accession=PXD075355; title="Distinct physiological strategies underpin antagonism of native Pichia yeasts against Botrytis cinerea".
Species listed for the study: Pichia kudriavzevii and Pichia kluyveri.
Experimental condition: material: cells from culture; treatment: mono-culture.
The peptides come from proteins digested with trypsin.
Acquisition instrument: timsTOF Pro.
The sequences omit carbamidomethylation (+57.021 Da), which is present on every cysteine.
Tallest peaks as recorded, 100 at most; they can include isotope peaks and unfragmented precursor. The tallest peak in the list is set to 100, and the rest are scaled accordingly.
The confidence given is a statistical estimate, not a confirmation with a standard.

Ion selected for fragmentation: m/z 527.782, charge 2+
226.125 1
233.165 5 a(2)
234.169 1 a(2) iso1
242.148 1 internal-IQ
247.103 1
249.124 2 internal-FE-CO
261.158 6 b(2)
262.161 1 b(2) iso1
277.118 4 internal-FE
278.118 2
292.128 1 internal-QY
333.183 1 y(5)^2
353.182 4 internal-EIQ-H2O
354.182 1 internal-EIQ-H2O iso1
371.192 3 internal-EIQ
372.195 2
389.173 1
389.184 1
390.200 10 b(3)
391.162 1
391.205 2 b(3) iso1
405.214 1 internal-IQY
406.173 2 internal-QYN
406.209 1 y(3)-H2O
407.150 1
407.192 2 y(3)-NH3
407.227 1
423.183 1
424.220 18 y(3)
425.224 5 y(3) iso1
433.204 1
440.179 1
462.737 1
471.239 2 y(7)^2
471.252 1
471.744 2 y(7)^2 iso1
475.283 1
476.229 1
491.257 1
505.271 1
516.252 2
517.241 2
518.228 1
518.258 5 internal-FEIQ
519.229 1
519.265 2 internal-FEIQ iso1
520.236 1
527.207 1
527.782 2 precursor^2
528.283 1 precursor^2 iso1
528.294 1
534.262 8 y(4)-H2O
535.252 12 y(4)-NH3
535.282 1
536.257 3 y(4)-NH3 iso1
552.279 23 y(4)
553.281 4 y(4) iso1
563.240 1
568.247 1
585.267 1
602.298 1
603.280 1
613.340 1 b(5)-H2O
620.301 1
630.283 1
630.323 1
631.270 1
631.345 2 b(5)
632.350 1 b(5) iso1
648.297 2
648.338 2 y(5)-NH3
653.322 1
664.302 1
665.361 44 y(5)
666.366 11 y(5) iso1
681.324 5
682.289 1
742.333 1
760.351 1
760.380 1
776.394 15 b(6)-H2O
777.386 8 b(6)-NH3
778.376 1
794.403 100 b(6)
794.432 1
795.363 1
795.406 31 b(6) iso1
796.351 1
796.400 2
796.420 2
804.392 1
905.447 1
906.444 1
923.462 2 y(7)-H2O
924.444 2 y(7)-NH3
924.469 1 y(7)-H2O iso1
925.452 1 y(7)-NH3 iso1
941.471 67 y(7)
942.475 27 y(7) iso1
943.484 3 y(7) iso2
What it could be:
  IFEIQYNK (0.99)
PTMs: none; Elemental formula: C50H75N11O14; Cleavages seen: 6 of 7; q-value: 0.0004; Source protein: Peptidase A1 domain-containing protein (DAPK24_035400, A0AAV5R6P0); Position in protein: 218-225; Species: Pichia kluyveri; Order not fixed by the main ion series: N7-K8